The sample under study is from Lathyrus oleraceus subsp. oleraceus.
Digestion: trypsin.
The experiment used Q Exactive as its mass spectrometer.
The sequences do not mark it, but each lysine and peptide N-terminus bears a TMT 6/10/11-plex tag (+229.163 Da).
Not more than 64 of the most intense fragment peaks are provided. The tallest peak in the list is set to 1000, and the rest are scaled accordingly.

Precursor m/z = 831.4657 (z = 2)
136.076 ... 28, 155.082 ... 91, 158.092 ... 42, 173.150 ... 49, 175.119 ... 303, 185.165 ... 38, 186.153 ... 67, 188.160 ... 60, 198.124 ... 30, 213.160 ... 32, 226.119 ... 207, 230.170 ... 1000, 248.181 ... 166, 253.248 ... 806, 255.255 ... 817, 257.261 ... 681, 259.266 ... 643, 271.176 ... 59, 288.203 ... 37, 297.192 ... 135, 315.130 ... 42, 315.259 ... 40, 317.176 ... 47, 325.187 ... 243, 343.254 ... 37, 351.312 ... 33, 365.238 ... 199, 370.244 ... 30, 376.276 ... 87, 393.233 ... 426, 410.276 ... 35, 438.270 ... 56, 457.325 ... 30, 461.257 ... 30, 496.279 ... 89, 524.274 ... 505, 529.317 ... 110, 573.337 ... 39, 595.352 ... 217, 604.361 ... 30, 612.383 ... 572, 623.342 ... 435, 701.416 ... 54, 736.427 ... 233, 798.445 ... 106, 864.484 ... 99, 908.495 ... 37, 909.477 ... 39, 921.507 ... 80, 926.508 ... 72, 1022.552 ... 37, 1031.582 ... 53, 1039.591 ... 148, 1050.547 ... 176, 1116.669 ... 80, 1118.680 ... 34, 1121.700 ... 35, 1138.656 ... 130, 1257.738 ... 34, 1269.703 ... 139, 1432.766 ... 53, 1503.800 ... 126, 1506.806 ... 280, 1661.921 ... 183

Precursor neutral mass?
The m/z less the proton mass (1.00728), all multiplied by 2, is 1660.917 Da.

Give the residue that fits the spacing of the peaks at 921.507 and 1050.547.
With a residue mass of 129.043, glutamate (E) matches the gap of 129.040.

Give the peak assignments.
* 175.119 = y1+
* 288.203 = y2+
* 612.383 = y6+
* 798.445 = y8+
* 926.508 = y9+
* 1039.591 = y10+
* 1138.656 = y11+
* 1269.703 = y12+
* 393.233 = b1+
* 524.274 = b2+
* 623.342 = b3+
* 736.427 = b4+
* 864.484 = b5+
* 921.507 = b6+
* 1050.547 = b7+
* 158.092 = y1-NH3+
* 271.176 = y2-NH3+
* 370.244 = y3-NH3+
* 908.495 = y9-H2O+
* 909.477 = y9-NH3+
* 365.238 = a1+
* 496.279 = a2+
* 595.352 = a3+
* 1022.552 = a7+
* 1661.921 = p+
* 226.119 = internal PGA
* 315.130 = internal QGE
* 325.187 = internal PGAV
* 438.270 = internal PGAVI
* 136.076 = Imm-Y
* 230.170 = intact tag

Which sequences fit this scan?
YMVIQGEPGAVIR
P(correct): 99%

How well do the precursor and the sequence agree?
Against the calculated m/z of 831.4660, the error is -0.3 ppm.

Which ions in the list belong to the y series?
y1, y2, y6, y8, y9, y10, y11 and y12.

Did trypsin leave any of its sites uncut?
It has none.